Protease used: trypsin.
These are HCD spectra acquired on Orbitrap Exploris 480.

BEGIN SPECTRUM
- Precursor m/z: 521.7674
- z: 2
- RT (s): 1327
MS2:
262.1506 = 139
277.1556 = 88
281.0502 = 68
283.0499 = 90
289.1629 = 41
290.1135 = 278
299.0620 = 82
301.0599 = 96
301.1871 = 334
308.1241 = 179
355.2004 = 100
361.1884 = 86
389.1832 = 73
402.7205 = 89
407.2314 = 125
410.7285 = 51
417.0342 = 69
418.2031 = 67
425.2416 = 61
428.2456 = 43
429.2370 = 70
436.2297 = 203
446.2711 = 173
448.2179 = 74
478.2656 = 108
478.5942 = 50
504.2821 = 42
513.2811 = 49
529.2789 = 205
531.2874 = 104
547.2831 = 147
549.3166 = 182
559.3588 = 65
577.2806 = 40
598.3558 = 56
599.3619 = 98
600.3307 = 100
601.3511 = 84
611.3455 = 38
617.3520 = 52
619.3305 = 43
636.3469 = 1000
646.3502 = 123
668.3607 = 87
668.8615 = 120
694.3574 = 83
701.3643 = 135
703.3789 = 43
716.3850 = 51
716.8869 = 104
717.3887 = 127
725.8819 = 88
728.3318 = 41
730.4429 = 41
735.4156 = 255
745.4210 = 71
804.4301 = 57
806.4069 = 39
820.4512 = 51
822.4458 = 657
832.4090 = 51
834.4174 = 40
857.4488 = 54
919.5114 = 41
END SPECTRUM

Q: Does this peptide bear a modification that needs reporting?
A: No modifications to list.

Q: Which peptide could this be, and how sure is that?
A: GYSVSIFNR
Match probability: 99%

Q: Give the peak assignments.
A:
m/z 636.3469: y5
m/z 822.4458: y7
m/z 290.1135: b3-H2O
m/z 735.4156: y6
m/z 436.2297: y3
m/z 549.3166: y4
m/z 308.1241: b3
m/z 402.7205: y7-H2O 2+
m/z 389.1832: b4-H2O
m/z 804.4301: y7-H2O
m/z 289.1629: y2

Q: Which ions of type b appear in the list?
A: b3.